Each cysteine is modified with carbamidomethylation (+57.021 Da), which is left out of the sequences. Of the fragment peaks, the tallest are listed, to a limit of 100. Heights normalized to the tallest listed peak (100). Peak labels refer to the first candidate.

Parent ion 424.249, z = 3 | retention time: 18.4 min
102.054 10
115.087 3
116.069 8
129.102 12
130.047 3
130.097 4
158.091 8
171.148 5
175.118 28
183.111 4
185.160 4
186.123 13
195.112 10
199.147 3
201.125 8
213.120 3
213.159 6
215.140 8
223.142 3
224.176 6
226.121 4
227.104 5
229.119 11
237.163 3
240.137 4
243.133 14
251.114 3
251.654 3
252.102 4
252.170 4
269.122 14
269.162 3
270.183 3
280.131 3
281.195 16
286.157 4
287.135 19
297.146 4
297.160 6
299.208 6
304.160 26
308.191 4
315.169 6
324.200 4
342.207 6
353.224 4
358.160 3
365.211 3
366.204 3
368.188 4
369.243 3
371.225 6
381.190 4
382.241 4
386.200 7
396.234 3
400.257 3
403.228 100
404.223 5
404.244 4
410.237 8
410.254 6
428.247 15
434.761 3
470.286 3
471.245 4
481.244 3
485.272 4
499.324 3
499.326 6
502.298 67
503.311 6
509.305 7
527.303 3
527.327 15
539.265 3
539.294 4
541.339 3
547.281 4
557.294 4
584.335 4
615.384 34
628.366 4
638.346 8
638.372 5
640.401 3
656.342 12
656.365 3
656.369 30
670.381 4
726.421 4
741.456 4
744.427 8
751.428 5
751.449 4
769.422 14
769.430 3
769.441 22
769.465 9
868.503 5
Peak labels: {"y(1)": 175.118, "y(2)": 304.160, "y(3)": 403.228, "y(4)": 502.298, "y(4)^2+": 251.654, "y(5)": 615.384, "y(5)^2+": 308.191, "y(6)": 744.427, "b(2)": 186.123, "b(3)": 299.208, "b(4)": 428.247, "b(5)": 527.327, "b(6)": 656.365, "b(7)": 769.441, "b(8)": 868.503, "b(8)^2+": 434.761, "y(1)-NH3": 158.091, "y(2)-NH3": 287.135, "y(3)-NH3": 386.200, "y(4)-NH3": 485.272, "y(6)-H2O": 726.421, "b(3)-H2O": 281.195, "b(4)-H2O": 410.237, "b(5)-H2O": 509.305, "b(6)-H2O": 638.346, "b(7)-H2O": 751.428, "a(4)": 400.257, "a(5)": 499.324, "a(6)": 628.366, "internal LV": 213.159, "internal LE-CO": 215.140, "internal EV": 229.119, "internal LE": 243.133, "internal EVE": 358.160, "internal KLE": 371.225, "internal LEVE": 471.245, "immonium E": 102.054}
Candidate: GKLEVELVVER 0.99
Monoisotopic mass: 1269.7293 Da; Cleavages seen: 9 of 10; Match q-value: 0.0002; Neutral mass: 1269.725 Da; Residues whose order the peaks leave open: G1-K2

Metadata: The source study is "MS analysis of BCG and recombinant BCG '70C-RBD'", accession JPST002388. Sample details: organism: Mycobacterium bovis BCG; medium: Sauton medium; extract: SDS-PAGE gel band, in-gel trypsin digest. Digested with trypsin. Instrument used: TripleTOF 5600.